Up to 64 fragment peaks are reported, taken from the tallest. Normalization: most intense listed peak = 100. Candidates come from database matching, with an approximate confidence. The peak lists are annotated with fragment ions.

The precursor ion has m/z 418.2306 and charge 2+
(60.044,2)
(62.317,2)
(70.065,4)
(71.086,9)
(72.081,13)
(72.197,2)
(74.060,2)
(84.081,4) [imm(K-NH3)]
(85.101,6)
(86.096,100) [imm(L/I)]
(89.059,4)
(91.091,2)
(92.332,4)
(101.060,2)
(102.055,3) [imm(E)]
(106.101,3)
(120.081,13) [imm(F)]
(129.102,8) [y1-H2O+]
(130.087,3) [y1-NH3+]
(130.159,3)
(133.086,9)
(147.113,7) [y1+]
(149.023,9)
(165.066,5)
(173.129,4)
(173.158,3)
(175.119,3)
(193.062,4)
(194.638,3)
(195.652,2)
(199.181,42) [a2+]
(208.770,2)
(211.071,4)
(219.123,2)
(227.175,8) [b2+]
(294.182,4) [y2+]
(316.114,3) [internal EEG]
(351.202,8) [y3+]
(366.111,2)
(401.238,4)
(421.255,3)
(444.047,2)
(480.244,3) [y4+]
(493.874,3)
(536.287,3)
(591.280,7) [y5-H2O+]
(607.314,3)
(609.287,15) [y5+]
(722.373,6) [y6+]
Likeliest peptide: LIEEGFK - 99%
Modifications: none; Error: -2.5 ppm; Cleavages seen: 6 of 6; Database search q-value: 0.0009; Precursor neutral mass: 834.447 Da; Residues whose order the peaks leave open: none

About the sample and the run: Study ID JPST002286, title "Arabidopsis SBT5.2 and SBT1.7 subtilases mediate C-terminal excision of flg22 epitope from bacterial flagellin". Conditions of this sample: organism: Arabidopsis thaliana; strain: Columbia; material: native 2D gel piece of submerged culture medium; genotype: wild type; medium: B5 liquid medium with 1% sucrose; extract: in-gel Lys-C/trypsin digest; in-gel activity: highest active spot. The digestion used trypsin. MS2 spectra: HCD, acquired on Q Exactive.